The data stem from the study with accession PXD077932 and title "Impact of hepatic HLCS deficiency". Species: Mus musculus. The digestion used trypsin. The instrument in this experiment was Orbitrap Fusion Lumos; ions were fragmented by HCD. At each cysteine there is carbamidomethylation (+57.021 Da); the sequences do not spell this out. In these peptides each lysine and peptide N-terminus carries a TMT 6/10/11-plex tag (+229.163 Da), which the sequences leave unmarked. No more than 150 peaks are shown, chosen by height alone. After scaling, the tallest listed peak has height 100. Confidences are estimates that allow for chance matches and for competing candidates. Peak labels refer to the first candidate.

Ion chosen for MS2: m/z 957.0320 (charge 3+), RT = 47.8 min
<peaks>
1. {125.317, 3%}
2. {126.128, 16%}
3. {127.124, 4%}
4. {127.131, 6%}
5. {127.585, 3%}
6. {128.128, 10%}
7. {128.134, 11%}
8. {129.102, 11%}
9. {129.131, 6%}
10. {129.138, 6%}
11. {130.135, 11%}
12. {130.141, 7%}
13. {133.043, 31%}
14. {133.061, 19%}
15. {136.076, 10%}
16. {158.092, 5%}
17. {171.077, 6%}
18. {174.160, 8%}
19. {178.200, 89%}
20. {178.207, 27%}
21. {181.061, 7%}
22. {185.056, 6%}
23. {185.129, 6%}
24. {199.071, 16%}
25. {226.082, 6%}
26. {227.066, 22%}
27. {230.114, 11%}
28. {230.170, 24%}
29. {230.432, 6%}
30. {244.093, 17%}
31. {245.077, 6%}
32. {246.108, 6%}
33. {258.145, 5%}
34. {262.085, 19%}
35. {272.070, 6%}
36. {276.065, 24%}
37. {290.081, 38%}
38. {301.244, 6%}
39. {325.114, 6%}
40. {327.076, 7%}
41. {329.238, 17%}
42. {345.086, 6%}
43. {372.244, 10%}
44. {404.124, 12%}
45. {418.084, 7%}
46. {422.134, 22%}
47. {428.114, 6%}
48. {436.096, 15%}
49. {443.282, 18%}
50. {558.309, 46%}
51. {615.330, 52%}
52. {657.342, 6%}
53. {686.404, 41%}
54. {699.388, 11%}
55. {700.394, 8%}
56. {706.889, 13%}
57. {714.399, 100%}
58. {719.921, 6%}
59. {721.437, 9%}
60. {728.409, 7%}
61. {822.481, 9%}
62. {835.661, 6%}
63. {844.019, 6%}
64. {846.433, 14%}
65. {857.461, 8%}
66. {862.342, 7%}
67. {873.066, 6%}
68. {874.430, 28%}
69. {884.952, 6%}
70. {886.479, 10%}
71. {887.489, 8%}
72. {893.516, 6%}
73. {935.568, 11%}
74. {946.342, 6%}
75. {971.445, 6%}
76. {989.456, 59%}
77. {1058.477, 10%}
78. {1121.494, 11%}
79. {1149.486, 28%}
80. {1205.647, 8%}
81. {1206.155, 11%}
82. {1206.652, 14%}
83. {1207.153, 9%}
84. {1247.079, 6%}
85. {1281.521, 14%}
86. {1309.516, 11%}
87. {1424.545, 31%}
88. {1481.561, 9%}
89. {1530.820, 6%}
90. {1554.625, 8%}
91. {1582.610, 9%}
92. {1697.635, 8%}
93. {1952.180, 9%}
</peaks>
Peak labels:
133.061	y1 +N
422.134	y3 +CE
329.238	b1 +V
443.282	b2 +N
558.309	b3 +D
615.330	b4 +G
714.399	b5 +V
874.430	b6 +C
989.456	b7 +D
1149.486	b8 +C
1309.516	b9 +C
1424.545	b10 +D
1481.561	b11 +G
1582.610	b12 +T
1697.635	b13 +D
244.093	y2-18
245.077	y2-17
404.124	y3-18
862.342	y8-18
971.445	b7-18
301.244	a1
686.404	a5
846.433	a6
1121.494	a8
1281.521	a9
1554.625	a12
246.108	internal-SGT
258.145	internal-GTV
262.085	internal-CE-28
272.070	internal-CE-18
276.065	internal-CD
290.081	internal-CE
436.096	internal-CDC
133.043	imm. C(cam)
136.076	imm. Y
230.170	intact tag
126.128	reporter
127.124	reporter
127.131	reporter
128.128	reporter
128.134	reporter
129.131	reporter
129.138	reporter
130.135	reporter
130.141	reporter
Likeliest peptide: VNDGVCDCCDGTDEYNSGTVCEN [0.99]
Modified residues: only the fixed ones
Chemical formula: C107[13C]4H170N31[15N]O49S4
Intensity explained: 64%
Protein: Glucosidase 2 subunit beta (Prkcsh, O08795)
Species: Mus musculus
Neutral mass: 2868.074 Da
Cleavage: one end was not made by the enzyme
Residues the ladder does not order: E14-V20, C21-E22